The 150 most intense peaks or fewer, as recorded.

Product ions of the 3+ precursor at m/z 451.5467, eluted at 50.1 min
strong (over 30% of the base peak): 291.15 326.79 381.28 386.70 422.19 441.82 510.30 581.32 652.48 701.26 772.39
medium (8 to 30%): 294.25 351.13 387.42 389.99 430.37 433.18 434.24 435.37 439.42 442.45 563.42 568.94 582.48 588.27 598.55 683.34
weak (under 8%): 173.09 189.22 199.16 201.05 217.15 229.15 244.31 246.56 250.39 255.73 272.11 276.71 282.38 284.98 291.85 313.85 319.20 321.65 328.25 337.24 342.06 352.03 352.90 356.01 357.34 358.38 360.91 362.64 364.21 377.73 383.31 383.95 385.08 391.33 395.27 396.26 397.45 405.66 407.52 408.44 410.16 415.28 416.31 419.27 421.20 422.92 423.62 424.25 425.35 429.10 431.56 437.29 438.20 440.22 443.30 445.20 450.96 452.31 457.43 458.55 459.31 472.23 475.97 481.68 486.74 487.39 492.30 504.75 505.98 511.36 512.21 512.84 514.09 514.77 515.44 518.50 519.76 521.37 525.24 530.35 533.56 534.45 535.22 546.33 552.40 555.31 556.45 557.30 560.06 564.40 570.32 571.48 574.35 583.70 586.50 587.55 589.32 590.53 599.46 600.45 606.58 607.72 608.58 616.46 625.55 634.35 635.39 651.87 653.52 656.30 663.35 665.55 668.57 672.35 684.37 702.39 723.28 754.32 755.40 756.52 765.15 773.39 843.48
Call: SELEELAAESM[+15.9949]K
Reliability: 99%
Could also be: n/a
Formula: C55H93N13O24S; Calculated mass: 1351.6177 Da; Backbone bonds with an ion: 7 of 11; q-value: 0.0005; Protein: ABC-type glycerol-3-phosphate transport system, substrate-binding protein (SAMN02745229_00490, A0A1M5T5D0)
Interpreted peaks: 217.15 [b2], 291.15 [y5 2+], 294.25 [y2], 326.79 [y6 2+], 351.13 [b6 2+], 381.28 [y3], 386.70 [b7 2+], 422.19 [b8 2+], 492.30 [y4-H2O], 510.30 [y4], 511.36 [y4 isotope], 568.94 [y10 2+], 570.32 [b5-H2O], 571.48 [b5-H2O isotope], 581.32 [y5], 582.48 [y5 isotope], 588.27 [b5], 589.32 [b5 isotope], 652.48 [y6], 653.52 [y6 isotope], 683.34 [b6-H2O], 684.37 [b6-H2O isotope], 701.26 [b6], 702.39 [b6 isotope], 772.39 [b7], 773.39 [b7 isotope], 843.48 [b8]

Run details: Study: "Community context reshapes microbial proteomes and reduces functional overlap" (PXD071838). Enzymatic digestion was performed using trypsin. The peptide ions were fragmented by CID. MS2 resolution: low (0.5 m/z tolerance).